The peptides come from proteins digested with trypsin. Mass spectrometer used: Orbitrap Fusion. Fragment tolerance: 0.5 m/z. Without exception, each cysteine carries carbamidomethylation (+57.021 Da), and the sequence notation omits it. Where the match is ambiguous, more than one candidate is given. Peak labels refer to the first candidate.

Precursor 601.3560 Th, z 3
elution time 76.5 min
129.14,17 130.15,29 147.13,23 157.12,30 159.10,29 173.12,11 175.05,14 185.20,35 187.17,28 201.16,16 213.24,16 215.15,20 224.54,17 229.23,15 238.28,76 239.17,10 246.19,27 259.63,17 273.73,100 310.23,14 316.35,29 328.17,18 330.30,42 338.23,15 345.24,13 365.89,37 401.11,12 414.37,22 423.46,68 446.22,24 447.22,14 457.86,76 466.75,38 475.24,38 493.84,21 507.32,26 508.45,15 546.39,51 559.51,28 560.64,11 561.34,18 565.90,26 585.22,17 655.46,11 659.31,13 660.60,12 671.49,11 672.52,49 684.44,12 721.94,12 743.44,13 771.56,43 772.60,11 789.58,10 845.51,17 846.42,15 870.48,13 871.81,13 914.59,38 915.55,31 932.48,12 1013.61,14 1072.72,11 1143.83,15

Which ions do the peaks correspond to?
* 147.13 = y(1)
* 246.19 = y(2)
* 345.24 = y(3)
* 173.12 = y(3)^2
* 446.22 = y(4)
* 559.51 = y(5)
* 672.52 = y(6)
* 771.56 = y(7)
* 870.48 = y(8)
* 1072.72 = y(10)
* 1143.83 = y(11)
* 789.58 = y(15)^2
* 338.23 = b(3)
* 475.24 = b(4)
* 238.28 = b(4)^2
* 546.39 = b(5)
* 273.73 = b(5)^2
* 659.31 = b(6)
* 330.30 = b(6)^2
* 365.89 = b(7)^2
* 845.51 = b(8)
* 423.46 = b(8)^2
* 932.48 = b(9)
* 466.75 = b(9)^2
* 565.90 = b(11)^2
* 129.14 = y(1)-H2O
* 130.15 = y(1)-NH3
* 414.37 = b(8)-H2O^2
* 457.86 = b(9)-H2O^2
* 507.32 = b(10)-H2O^2
* 310.23 = a(3)
* 655.46 = y(6)-NH3 or y(13)-H2O^2
* 560.64 = y(5) isotope
* 772.60 = y(7) isotope

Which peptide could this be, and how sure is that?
{"HSLHALADSVVLLTVVK": "99%"}